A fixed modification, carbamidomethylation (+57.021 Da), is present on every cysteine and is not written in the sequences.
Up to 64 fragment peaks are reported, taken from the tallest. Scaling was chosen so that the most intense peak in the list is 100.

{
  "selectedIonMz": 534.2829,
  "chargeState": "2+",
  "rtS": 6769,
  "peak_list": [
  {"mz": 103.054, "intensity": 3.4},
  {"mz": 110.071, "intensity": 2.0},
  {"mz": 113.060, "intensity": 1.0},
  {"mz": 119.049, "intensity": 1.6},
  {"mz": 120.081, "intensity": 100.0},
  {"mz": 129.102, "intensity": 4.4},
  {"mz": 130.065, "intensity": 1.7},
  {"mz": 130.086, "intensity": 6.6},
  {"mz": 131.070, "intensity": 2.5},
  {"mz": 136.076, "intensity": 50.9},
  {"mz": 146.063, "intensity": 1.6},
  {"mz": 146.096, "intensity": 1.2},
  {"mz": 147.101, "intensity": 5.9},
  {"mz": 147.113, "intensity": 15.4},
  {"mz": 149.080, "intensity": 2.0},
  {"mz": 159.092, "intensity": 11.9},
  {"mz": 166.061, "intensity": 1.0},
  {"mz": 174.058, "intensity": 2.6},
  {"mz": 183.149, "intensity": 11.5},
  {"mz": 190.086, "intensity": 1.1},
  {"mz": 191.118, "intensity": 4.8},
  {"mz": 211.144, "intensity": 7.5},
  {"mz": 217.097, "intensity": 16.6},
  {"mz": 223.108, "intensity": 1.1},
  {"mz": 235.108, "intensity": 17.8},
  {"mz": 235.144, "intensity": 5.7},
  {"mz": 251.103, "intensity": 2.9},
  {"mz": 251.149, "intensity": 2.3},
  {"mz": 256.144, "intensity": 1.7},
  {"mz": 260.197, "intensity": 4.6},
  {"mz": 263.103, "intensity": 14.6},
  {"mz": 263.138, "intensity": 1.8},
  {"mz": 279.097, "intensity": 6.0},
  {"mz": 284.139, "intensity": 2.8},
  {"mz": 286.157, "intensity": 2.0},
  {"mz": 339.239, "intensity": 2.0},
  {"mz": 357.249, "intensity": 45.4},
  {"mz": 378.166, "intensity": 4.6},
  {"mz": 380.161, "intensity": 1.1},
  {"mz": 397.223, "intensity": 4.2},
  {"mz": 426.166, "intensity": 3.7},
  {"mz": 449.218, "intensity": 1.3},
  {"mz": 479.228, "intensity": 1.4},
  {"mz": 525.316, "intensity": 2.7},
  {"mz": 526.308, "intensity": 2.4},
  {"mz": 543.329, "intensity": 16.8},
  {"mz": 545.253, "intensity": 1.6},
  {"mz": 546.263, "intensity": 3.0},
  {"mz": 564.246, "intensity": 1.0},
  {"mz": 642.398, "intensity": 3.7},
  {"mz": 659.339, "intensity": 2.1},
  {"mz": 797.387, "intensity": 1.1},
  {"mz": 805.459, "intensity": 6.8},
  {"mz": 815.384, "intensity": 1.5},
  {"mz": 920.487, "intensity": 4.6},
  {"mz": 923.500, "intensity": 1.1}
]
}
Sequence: FDYVWPIK, 0.99
Formula: C55H74N10O12
Share of listed intensity explained: 85%
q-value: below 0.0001
Measured neutral mass: 1066.551 Da
Assigned peaks: Imm-F (120.081) | y1-H2O (129.102) | y1-NH3 (130.086) | Imm-Y (136.076) | y1 (147.113) | Imm-W (159.092) | internal PI-CO (183.149) | internal PI (211.144) | a2 (235.108) | internal YV-CO (235.144) | internal DY-CO (251.103) | internal WP-CO (256.144) | y2 (260.197) | b2 (263.103) | internal YV (263.138) | internal DY (279.097) | internal WP (284.139) | internal VW (286.157) | y3-H2O (339.239) | y3 (357.249) | internal DYV (378.166) | internal WPI (397.223) | b3 (426.166) | internal YVW (449.218) | y4-H2O (525.316) | y4-NH3 (526.308) | y4 (543.329) | internal DYVW (564.246) | y5 (642.398) | y6 (805.459) | y7 (920.487)

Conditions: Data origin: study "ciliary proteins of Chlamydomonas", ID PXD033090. Origin (species): Chlamydomonas reinhardtii. Experimental condition: strain: 21gr (CC-1690, mt+); genotype: wild type; material: cilia. Protease used: trypsin. Acquisition: HCD on Q Exactive HF.